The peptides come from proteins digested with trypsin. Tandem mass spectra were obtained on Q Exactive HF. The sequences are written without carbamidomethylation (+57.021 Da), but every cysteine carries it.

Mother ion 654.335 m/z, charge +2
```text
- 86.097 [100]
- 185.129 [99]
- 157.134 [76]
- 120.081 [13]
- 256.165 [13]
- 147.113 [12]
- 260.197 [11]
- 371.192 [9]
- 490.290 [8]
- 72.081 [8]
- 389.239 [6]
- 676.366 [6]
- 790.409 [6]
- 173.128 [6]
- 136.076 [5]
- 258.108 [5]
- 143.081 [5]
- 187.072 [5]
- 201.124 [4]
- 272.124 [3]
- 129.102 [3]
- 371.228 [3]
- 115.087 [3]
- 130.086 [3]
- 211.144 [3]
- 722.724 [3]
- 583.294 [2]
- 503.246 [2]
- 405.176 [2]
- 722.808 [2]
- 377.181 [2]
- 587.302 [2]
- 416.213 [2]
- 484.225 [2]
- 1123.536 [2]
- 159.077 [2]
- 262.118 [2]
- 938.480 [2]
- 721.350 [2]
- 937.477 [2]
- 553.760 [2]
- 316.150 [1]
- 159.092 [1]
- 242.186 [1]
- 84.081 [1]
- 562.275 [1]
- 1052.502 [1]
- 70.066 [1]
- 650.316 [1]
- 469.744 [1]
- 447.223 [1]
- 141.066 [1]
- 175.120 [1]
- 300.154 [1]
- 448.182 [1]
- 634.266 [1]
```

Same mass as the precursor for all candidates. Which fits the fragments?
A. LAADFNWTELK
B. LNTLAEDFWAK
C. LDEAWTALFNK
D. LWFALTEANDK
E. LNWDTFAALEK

Chosen: A (LAADFNWTELK). Count of matched b and y ions: 13 for A, 1 for B, 1 for C, 3 for D and 2 for E.

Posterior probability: 0.99
Marked peaks: 84.081 (K-NH3 immonium), 86.097 (L/I immonium), 115.087 (int. AA-CO), 120.081 (F immonium), 129.102 (y1-H2O), 130.086 (y1-NH3), 143.081 (int. AA), 147.113 (y1), 157.134 (a2), 159.077 (int. AD-CO), 159.092 (W immonium), 185.129 (b2), 187.072 (int. AD), 242.186 (y2-H2O), 256.165 (b3), 258.108 (int. AAD), 260.197 (y2), 262.118 (int. FN), 371.192 (b4), 371.228 (y3-H2O), 389.239 (y3), 405.176 (int. AADF), 448.182 (int. ADFN), 490.290 (y4), 553.760 (y9-NH3++), 562.275 (y9++), 676.366 (y5), 790.409 (y6), 937.477 (y7), 938.480 (y7 M+1), 1052.502 (y8), 1123.536 (y9)
Probably mixed in: GDVLSLAFSPDGK, charge 2, m/z 653.34; its peaks: 272.124 (b3), 416.213 (y4), 503.246 (y5), 650.316 (y6), 721.350 (y7)